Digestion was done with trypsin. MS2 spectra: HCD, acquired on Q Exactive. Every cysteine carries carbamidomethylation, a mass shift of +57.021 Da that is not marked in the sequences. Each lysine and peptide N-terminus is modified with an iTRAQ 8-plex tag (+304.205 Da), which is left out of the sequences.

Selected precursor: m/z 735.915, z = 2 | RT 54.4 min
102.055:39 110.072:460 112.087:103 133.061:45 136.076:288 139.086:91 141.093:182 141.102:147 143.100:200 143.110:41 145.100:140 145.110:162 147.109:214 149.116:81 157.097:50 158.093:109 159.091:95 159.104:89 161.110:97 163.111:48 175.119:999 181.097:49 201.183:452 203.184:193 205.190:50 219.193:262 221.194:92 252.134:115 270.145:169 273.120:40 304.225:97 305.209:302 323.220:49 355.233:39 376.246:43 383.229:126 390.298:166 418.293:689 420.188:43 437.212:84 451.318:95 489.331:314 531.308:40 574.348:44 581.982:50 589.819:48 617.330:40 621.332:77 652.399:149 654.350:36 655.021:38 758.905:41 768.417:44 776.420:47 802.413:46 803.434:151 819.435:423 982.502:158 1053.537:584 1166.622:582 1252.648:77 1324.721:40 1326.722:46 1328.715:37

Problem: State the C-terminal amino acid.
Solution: Arginine, written R.

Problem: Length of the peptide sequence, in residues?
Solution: 10 amino acid residues.

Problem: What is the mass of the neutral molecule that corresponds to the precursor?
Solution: That works out to 1469.815 Da: (m/z − 1.00728) × 2.

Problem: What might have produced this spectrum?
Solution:
  IAYPTALFDR (99%)

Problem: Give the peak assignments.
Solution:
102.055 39 ?
110.072 460 ?
112.087 103 imm R-NH3
133.061 45 ?
136.076 288 imm Y
139.086 91 ?
141.093 182 ?
141.102 147 ?
143.100 200 ?
143.110 41 ?
145.100 140 ?
145.110 162 ?
147.109 214 ?
149.116 81 ?
157.097 50 ?
158.093 109 y1-NH3
159.091 95 ?
159.104 89 ?
161.110 97 ?
163.111 48 ?
175.119 999 y1
181.097 49 ?
201.183 452 ?
203.184 193 ?
205.190 50 ?
219.193 262 ?
221.194 92 ?
252.134 115 internal PTA-H2O
270.145 169 internal PTA
273.120 40 y2-NH3
304.225 97 ?
305.209 302 whole tag
323.220 49 ?
355.233 39 ?
376.246 43 ?
383.229 126 internal PTAL
390.298 166 a1
418.293 689 b1
420.188 43 y3-NH3
437.212 84 y3
451.318 95 ?
489.331 314 b2
531.308 40 ?
574.348 44 ?
581.982 50 ?
589.819 48 ?
617.330 40 ?
621.332 77 y5
652.399 149 b3
654.350 36 ?
655.021 38 ?
758.905 41 ?
768.417 44 ?
776.420 47 ?
802.413 46 y7-NH3
803.434 151 ?
819.435 423 y7
982.502 158 y8
1053.537 584 y9
1166.622 582 ?
1252.648 77 ?
1324.721 40 ?
1326.722 46 ?
1328.715 37 ?

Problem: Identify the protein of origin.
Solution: ribulose-bisphosphate carboxylase (rbcL, U3NHZ5), residues 127 to 136; number of other genes with the same peptide: 24.

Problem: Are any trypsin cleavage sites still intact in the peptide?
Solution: Zero missed sites.

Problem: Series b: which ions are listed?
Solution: b1, b2 and b3.

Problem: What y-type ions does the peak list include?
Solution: y1, y3, y5, y7, y8 and y9.